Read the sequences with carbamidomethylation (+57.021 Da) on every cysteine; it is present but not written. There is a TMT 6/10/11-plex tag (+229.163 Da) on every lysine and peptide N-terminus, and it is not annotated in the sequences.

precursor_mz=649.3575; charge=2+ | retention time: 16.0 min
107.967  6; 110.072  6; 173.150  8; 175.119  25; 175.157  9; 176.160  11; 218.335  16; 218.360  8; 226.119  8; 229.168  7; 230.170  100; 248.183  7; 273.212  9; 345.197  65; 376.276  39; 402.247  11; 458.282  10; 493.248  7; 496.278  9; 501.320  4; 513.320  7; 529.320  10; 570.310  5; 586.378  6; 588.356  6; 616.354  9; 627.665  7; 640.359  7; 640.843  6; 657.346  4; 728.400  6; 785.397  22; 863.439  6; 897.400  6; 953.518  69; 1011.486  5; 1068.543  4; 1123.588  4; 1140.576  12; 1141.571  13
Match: DPQSQPQLR, 98%
Elemental formula: C52[13C]4H93N16[15N]O18
Monoisotopic mass: 1296.6989 Da
Precursor error: +1.2 ppm
Matched intensity: 57%
Backbone bonds with an ion: 5 of 8
Source protein: R3H domain containing 1 (R3hdm1, F1LNT3)
Protein positions: 1052-1060
Observed mass: 1296.700 Da
Stretches of unproven order: P2-Q3, P6-L8
Fragment assignments:
| m/z | ion |
|---|---|
| 230.170 | intact tag |
| 953.518 | y8 |
| 345.197 | b1 |
| 175.119 | y1 |
| 785.397 | b5 |
| 496.278 | y4-NH3 |
| 640.359 | precursor-H2O^2 |
| 513.320 | y4 |
| 640.843 | precursor-NH3^2 |
| 728.400 | y6 |
| 570.310 | b3 |
| 1123.588 | b8 |
| 657.346 | b4 |

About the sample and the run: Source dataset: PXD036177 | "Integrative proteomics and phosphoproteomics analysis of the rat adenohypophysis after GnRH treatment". The material is from Rattus norvegicus. Digestion protease: trypsin. Fragmentation was carried out by HCD, with Q Exactive HF as the instrument.